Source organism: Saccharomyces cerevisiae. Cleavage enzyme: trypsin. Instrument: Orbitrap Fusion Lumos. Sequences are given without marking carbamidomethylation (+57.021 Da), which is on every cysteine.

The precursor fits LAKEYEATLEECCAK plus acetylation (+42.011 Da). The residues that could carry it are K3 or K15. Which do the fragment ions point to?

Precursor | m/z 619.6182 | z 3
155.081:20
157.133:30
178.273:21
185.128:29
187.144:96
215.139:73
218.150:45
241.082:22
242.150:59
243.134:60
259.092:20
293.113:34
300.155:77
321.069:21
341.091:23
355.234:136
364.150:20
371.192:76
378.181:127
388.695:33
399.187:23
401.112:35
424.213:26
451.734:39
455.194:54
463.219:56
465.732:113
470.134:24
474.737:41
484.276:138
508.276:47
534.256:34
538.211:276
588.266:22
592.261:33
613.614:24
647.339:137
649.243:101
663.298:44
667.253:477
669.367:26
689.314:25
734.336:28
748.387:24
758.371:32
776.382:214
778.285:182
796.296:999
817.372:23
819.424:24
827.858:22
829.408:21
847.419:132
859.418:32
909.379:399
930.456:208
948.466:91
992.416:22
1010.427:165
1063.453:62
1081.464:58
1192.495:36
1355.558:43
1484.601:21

On the basis of y5 at 667.253, y6 at 796.296 and y7 at 909.379, the site that fits is K3, not K15. The site of modification is K3; the peptide is LAK(ac)EYEATLEECCAK.

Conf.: strong, 85%
Ions assigned: 796.296 = y6, 667.253 = y5, 909.379 = y7, 538.211 = y4, 776.382 = b6, 930.456 = b8-H2O, 778.285 = y6-H2O, 1010.427 = y8, 484.276 = b4, 647.339 = b5, 355.234 = b3, 847.419 = b7, 378.181 = y3, 465.732 = b8-H2O^2, 649.243 = y5-H2O, 187.144 = int TL-CO, 948.466 = b8, 300.155 = int K(ac)E, 371.192 = int AK(ac)E, 215.139 = int TL, 1063.453 = y9-H2O, 243.134 = int LE, 242.150 = int AK(ac), 1081.464 = y9, 463.219 = int K(ac)EY, 455.194 = y7^2, 218.150 = y2, 1355.558 = y11-H2O, 474.737 = b8^2, 1192.495 = y10-H2O, 293.113 = int EY, 534.256 = int AK(ac)EY, 388.695 = b6^2, 592.261 = int K(ac)EYE, 758.371 = b6-H2O, 157.133 = a2, 185.128 = b2, 424.213 = b7^2, 748.387 = a6, 819.424 = a7, 613.614 = prec-H2O^3, 827.858 = y13-H2O^2, 241.082 = int EE-H2O, 992.416 = y8-H2O, 321.069 = int CC, 829.408 = b7-H2O, 1484.601 = y12-H2O, 364.150 = int YEA, 259.092 = int EE